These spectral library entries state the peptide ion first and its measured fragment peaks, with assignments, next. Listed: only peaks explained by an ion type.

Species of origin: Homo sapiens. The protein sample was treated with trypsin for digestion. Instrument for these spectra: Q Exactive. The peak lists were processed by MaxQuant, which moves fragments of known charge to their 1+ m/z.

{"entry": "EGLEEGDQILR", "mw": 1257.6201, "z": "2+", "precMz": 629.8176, "mz_array": [143.117, 159.076, 169.060, 171.112, 175.118, 187.070, 215.138, 231.098, 241.082, 243.133, 244.092, 259.091, 272.159, 282.143, 288.202, 300.154, 401.288, 411.185, 529.344, 540.231, 644.369, 701.392, 812.428, 813.413, 830.433, 941.462, 959.476, 1072.569], "intensity_array": [3, 6, 10, 2, 20, 25, 7, 2, 6, 14, 2, 9, 17, 16, 21, 10, 9, 12, 25, 3, 11, 100, 10, 3, 94, 21, 75, 3], "assignment": ["GL-CO internal", "a2", "b2-H2O", "GL internal", "y1", "b2", "LE-CO internal", "EE-CO internal", "EE-H2O internal", "LE internal", "DQ internal", "EE internal", "a3", "b3-H2O", "y2", "b3", "y3", "b4-H2O", "y4", "b5-H2O", "y5", "y6", "y7-H2O", "y7-NH3", "y7", "y8-H2O", "y8", "y9"]}
Certainty: confident

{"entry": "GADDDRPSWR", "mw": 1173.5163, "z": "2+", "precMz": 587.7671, "mz_array": [175.119, 545.282, 630.245, 701.384, 816.408, 914.405, 931.436, 1029.436, 1174.520], "intensity_array": [4, 8, 2, 14, 14, 2, 7, 3, 100], "assignment": ["y1", "y4", "b6", "y5", "y6", "y7-NH3", "y7", "y8-NH3", "parent"]}
Certainty: confident

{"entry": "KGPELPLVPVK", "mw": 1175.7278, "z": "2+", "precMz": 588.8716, "mz_array": [147.112, 155.080, 169.132, 183.148, 186.122, 197.127, 211.142, 227.102, 228.169, 246.179, 284.123, 310.210, 340.186, 343.233, 525.300, 580.354, 649.387, 652.435, 735.434, 765.514, 834.504, 991.616, 1030.628, 1048.638, 1176.730], "intensity_array": [11, 2, 8, 2, 1, 7, 2, 2, 1, 5, 2, 2, 5, 40, 9, 3, 2, 13, 17, 2, 46, 7, 6, 14, 100], "assignment": ["y1", "GP internal", "VP-CO internal", "LP-CO internal", "b2", "VP internal", "LP internal", "PE internal", "y2-H2O", "y2", "GPE internal", "PLV internal", "PEL internal", "y3", "b5", "parent-NH3 2+", "PELPLV internal", "y6", "b7", "y7", "b8", "y9", "b10", "y10", "parent"]}
Certainty: confident

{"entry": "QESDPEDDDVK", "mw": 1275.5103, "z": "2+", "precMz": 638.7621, "mz_array": [147.112, 199.107, 203.065, 213.086, 227.102, 228.171, 230.113, 231.059, 240.097, 241.081, 246.180, 258.107, 327.129, 328.113, 342.127, 346.086, 361.207, 400.177, 442.154, 457.156, 476.234, 572.181, 591.262, 702.297, 799.345, 817.354, 932.388, 1013.327, 1019.414, 1112.408, 1148.466], "intensity_array": [11, 2, 7, 7, 4, 1, 7, 1, 5, 17, 19, 5, 4, 4, 3, 1, 4, 1, 23, 4, 6, 21, 10, 2, 4, 100, 3, 19, 14, 1, 1], "assignment": ["y1", "PE-CO internal", "SD internal", "DP internal", "PE internal", "y2-H2O", "a2", "DD internal", "b2-H2O", "b2-NH3", "y2", "b2", "b3-H2O", "b3-NH3", "DPE internal", "DDD internal", "y3", "y7-H2O 2+", "b4-H2O", "DPED internal", "y4", "PEDDD internal", "y5", "y6-H2O", "y7-H2O", "y7", "y8", "b9-H2O", "y9", "b10-H2O", "y10"]}
Certainty: confident